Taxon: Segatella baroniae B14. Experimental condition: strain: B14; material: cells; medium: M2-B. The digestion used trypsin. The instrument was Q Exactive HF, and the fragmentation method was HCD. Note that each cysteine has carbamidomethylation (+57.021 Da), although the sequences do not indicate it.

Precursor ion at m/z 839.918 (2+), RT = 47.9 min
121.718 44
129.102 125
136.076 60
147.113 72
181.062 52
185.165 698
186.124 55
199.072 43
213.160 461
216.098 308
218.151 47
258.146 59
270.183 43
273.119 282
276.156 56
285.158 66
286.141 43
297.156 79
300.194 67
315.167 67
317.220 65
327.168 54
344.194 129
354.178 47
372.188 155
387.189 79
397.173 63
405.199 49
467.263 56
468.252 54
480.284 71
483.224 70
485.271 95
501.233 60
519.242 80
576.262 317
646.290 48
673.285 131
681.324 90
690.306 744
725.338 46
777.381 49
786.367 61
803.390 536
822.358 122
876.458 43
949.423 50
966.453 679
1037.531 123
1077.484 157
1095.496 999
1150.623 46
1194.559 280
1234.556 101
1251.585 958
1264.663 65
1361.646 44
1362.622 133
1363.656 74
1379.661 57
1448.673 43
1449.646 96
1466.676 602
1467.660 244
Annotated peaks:
  129.102 y1-18
  136.076 Imm-Y
  147.113 y1
  185.165 a2
  213.160 b2
  216.098 internal SQ
  258.146 y2-18
  273.119 internal SQG
  276.156 y2
  285.158 internal QGV
  286.141 internal GVE
  297.156 internal VSQ-18
  300.194 b3
  315.167 internal VSQ
  372.188 internal VSQG
  387.189 y3-18
  405.199 y3
  467.263 b5-18
  485.271 b5
  501.233 y4-18
  519.242 y4
  576.262 y5
  673.285 y6-17
  681.324 y12-18^2
  690.306 y6
  786.367 y7-17
  803.390 y7
  949.423 y8-17
  966.453 y8
  1077.484 y9-18
  1095.496 y9
  1194.559 y10
  1234.556 y11-17
  1251.585 y11
  1361.646 y12-18
  1362.622 y12-17
  1448.673 y13-18
  1449.646 y13-17
  1466.676 y13
Candidate sequences:
- IVSQGVEYINGNEEK [99%]
Calculated monoisotopic mass: 1677.8210 Da | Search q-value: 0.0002 | Taxon: Segatella baroniae